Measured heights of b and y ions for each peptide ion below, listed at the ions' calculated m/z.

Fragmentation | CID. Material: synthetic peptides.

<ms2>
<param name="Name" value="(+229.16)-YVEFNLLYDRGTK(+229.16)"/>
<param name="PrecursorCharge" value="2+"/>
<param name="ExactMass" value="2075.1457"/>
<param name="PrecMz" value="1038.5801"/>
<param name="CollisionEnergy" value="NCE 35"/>
<mz_values>376.276 393.234 477.323 492.302 534.345 621.345 654.877 690.446 728.411 768.413 771.911 792.933 800.422 805.473 842.467 850.946 882.456 968.536 995.540 1081.620 1108.624 1194.704 1271.687 1308.747 1386.714 1455.816 1542.815 1584.858 1599.837 1683.927 1700.885</mz_values>
<intensity_values>60 210 40 190 170 370 30 999 210 130 30 40 20 120 80 40 330 300 350 230 270 120 110 170 709 300 70 180 10 180 30</intensity_values>
<ann>"y1" "b1" "y2" "b2" "y3" "b3" "y9^2" "y4" "y10^2" "b4" "b10^2" "y11^2" "b11^2" "y5" "y12^2" "b12^2" "b5" "y6" "b6" "y7" "b7" "y8" "b8" "y9" "b9" "y10" "b10" "y11" "b11" "y12" "b12"</ann>
</ms2>

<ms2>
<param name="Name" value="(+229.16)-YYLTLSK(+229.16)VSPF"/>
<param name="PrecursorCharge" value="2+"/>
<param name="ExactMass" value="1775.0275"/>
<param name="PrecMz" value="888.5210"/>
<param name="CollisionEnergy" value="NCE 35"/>
<mz_values>393.234 556.297 664.405 669.381 713.939 757.455 770.429 805.982 806.497 893.529 970.545 1006.613 1107.661 1220.745 1383.808</mz_values>
<intensity_values>80 100 290 90 480 999 90 10 80 20 20 40 50 30 20</intensity_values>
<ann>"b1" "b2" "b7^2" "b3" "b8^2" "b9^2" "b4" "b10^2" "y5" "y6" "b6" "y7" "y8" "y9" "y10"</ann>
</ms2>

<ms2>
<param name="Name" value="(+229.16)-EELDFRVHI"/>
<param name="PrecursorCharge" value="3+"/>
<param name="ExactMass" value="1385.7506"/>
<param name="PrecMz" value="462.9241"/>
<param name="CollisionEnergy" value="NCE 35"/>
<mz_values>269.161 336.203 359.213 393.716 450.259 488.255 510.272 559.806 601.339 628.335 671.399 716.366</mz_values>
<intensity_values>10 999 10 10 30 60 50 80 20 380 10 480</intensity_values>
<ann>"y2" "y5^2" "b1" "y6^2" "y7^2" "b2" "b6^2" "b7^2" "b3" "b8^2" "y5" "b4"</ann>
</ms2>

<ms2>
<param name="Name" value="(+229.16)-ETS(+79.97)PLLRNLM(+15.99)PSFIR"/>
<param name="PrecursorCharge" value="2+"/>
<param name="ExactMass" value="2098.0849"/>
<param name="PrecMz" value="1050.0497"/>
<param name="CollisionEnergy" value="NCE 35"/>
<mz_values>359.213 435.271 440.241 460.260 497.263 522.303 553.794 610.816 619.356 627.259 667.358 724.312 736.924 740.875 766.392 789.402 820.423 832.918 837.396 870.947 879.476 906.452 950.480 962.994 993.519 1106.581 1149.620 1220.624 1262.704 1333.708 1375.788 1472.841 1480.743 1639.839 1740.887 1811.896 1924.980</mz_values>
<intensity_values>140 70 20 80 10 30 20 30 509 50 30 20 749 50 130 30 90 50 170 150 140 80 490 290 709 230 290 70 140 170 10 999 240 50 90 110 140</intensity_values>
<ann>"b1" "y3" "y7^2" "b2" "y8^2" "y4" "b7^2" "b8^2" "y5" "b3" "b9^2" "b4" "y12^2" "b10^2" "y6" "b11^2" "y13^2" "b12^2" "b5" "y14^2" "y7" "b13^2" "b6" "b14^2" "y8" "b7" "y9" "b8" "y10" "b9" "y11" "y12" "b10" "y13" "y14" "b13" "b14"</ann>
</ms2>

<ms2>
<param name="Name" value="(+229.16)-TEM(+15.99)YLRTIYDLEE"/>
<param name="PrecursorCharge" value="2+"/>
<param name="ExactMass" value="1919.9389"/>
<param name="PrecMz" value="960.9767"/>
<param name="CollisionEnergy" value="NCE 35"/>
<mz_values>460.260 627.342 766.387 822.929 887.450</mz_values>
<intensity_values>62 999 999 187 624</intensity_values>
<ann>"b2" "b8^2" "b10^2" "b11^2" "b12^2"</ann>
</ms2>

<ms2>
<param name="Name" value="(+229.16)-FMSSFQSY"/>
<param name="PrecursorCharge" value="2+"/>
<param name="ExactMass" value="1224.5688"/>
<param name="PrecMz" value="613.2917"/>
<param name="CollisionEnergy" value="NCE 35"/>
<mz_values>182.081 269.113 377.239 397.172 508.279 544.240 595.311 631.272 682.343 718.304 829.412 957.470 1044.502</mz_values>
<intensity_values>62 406 62 94 343 62 780 31 125 31 312 999 219</intensity_values>
<ann>"y1" "y2" "b1" "y3" "b2" "y4" "b3" "y5" "b4" "y6" "b5" "b6" "b7"</ann>
</ms2>